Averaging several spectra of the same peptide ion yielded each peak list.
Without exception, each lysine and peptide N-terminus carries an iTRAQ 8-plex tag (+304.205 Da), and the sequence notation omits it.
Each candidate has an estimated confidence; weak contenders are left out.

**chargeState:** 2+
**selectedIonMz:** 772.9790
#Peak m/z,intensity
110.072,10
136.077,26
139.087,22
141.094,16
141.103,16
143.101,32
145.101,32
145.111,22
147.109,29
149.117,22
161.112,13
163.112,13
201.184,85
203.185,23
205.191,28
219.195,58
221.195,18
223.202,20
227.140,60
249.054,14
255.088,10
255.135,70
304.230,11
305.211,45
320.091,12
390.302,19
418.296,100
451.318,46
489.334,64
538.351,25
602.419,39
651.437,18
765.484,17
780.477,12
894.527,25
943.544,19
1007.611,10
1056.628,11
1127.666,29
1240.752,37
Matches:
* IALYELSK [confident, 99%]
Elemental formula: C58[13C]14H121N15[15N]2O19; Calculated mass: 1543.9435 Da; Share of listed intensity explained: 43%; Backbone bonds with an ion: 7 of 7; Taxon: Escherichia coli
Fragment matches: imm. Y 136.077, tag ion 305.211, a1 390.302, b1 418.296, y1 451.318, b2 489.334, y2 538.351, b3 602.419, y3 651.437, b4 765.484, y4 780.477, b5 894.527, y5 943.544, b6 1007.611, y6 1056.628, y7 1127.666

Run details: The specimen is from Escherichia coli. Which fragmentation method? HCD.